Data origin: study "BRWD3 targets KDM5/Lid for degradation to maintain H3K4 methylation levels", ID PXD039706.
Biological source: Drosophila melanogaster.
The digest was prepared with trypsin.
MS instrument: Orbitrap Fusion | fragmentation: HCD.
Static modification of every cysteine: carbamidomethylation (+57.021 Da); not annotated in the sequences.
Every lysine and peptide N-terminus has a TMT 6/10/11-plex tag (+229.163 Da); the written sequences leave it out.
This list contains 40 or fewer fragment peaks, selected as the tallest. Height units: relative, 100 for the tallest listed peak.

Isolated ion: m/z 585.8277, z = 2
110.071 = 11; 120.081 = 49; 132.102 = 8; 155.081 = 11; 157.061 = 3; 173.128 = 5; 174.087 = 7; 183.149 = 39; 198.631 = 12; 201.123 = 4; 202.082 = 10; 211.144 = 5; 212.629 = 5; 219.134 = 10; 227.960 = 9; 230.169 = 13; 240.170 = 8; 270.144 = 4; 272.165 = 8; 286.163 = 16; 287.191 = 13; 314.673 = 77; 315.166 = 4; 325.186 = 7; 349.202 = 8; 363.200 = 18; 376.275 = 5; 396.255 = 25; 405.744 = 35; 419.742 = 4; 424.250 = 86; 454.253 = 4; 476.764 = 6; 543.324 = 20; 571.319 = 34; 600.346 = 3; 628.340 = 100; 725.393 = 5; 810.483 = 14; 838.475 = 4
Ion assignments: 110.07 is Imm-H; 120.08 is Imm-F; 132.10 is y1; 155.08 is int. GP; 174.09 is int. NS-CO; 183.15 is int. PI-CO; 201.12 is y2-H2O; 202.08 is int. NS; 211.14 is int. PI; 219.13 is y2; 230.17 is intact tag; 287.19 is b1; 314.67 is b4(2+); 315.17 is y3-H2O; 325.19 is int. PIN; 363.20 is b5(2+); 396.26 is a2; 419.74 is b6(2+); 424.25 is b2; 476.76 is b7(2+); 571.32 is b3; 600.35 is a4; 628.34 is b4; 725.39 is b5; 810.48 is a6; 838.48 is b6
Likeliest peptide: GHFGPINSL
Posterior probability: 99%
Not ruled out: nothing close
Error: +1.1 ppm | Share of listed intensity explained: 80% | Bond coverage: 8 of 8 | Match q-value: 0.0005 | Protein match: Eukaryotic translation initiation factor 3 subunit I (eIF3i, O02195) | Position in protein: 285-293 | Organism: Drosophila melanogaster | Measured neutral mass: 1169.641 Da | Cleavage: one end was not made by the enzyme